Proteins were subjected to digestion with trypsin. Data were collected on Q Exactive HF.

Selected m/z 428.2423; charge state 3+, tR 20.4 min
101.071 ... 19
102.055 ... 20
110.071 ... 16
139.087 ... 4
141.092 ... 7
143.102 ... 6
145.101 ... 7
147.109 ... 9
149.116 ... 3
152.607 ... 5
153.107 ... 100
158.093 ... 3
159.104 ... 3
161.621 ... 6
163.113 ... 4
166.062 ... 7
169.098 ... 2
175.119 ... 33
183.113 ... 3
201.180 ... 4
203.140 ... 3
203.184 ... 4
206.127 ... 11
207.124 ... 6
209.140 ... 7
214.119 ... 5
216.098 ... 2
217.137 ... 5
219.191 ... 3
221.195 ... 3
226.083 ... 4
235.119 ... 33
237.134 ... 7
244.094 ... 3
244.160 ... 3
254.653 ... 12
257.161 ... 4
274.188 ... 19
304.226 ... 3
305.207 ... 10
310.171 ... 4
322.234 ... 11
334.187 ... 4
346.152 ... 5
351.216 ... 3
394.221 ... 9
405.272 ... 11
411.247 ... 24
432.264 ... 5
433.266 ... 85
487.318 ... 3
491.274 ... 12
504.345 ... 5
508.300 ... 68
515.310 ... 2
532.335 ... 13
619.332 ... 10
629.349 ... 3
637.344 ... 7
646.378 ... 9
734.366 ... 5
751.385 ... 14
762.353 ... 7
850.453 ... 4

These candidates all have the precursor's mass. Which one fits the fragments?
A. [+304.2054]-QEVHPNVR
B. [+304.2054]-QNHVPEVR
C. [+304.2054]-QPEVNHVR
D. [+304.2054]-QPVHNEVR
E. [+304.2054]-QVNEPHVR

Option E: [+304.2054]-QVNEPHVR.

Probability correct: 99%
Ion assignments: {"175.119": "y1", "274.188": "y2", "411.247": "y3", "206.127": "y3++", "508.300": "y4", "254.653": "y4++", "637.344": "y5", "751.385": "y6", "850.453": "y7", "532.335": "b2", "646.378": "b3", "158.093": "y1-NH3", "257.161": "y2-NH3", "394.221": "y3-NH3", "491.274": "y4-NH3", "619.332": "y5-H2O", "310.171": "y5-H2O++", "734.366": "y6-NH3", "515.310": "b2-NH3", "405.272": "a1", "504.345": "a2", "207.124": "int PH-CO", "209.140": "int HV-CO", "214.119": "int VN", "216.098": "int NE-CO", "226.083": "int NE-H2O", "235.119": "int PH", "237.134": "int HV", "244.094": "int NE", "334.187": "int PHV", "101.071": "immonium Q", "102.055": "immonium E", "110.071": "immonium H"}